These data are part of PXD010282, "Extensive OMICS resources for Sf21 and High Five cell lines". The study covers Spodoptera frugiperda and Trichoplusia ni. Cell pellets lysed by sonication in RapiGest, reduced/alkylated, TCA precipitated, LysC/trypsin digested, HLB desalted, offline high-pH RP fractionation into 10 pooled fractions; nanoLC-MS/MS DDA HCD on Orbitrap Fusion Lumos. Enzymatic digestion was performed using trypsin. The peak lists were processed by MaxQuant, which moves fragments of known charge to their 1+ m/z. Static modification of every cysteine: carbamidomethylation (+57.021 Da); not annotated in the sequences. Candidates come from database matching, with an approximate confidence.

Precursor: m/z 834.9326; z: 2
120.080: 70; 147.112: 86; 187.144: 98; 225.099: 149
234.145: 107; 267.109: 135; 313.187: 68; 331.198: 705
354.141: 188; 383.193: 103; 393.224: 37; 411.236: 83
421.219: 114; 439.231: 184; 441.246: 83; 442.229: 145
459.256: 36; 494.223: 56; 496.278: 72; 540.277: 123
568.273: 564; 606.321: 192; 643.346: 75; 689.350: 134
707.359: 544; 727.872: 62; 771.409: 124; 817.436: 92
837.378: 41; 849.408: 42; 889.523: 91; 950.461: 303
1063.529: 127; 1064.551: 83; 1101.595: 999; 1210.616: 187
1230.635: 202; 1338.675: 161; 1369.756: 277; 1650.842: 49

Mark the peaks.
m/z 147.112: y1
m/z 234.145: y2
m/z 331.198: y3
m/z 459.256: y4
m/z 606.321: y5
m/z 889.523: y8
m/z 1101.595: y10
m/z 1230.635: y11
m/z 727.872: y13 2+
m/z 439.231: b4
m/z 568.273: b5
m/z 837.378: b8
m/z 950.461: b9
m/z 1063.529: b10
m/z 1210.616: b11
m/z 1338.675: b12
m/z 313.187: y3-H2O
m/z 441.246: y4-H2O
m/z 442.229: y4-NH3
m/z 421.219: b4-H2O
m/z 187.144: a2
m/z 411.236: a4
m/z 540.277: a5
m/z 225.099: SH internal
m/z 267.109: HE internal
m/z 354.141: SHE internal
m/z 383.193: PDGL internal
m/z 496.278: PDGLI internal
m/z 643.346: PDGLIF internal
m/z 120.080: Imm-F

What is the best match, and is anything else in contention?
TLSHEPDGLIFQPSK
Probability correct: 99%
Alternatives: none in contention

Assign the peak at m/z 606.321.
Identity of m/z 606.321: y5 - the last 5 residues (FQPSK), charge 1+.

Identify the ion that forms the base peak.
m/z 1101.595 corresponds to y10, i.e. the last 10 residues (PDGLIFQPSK), charge 1+.

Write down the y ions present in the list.
y1, y2, y3, y4, y5, y8, y10, y11 and y13.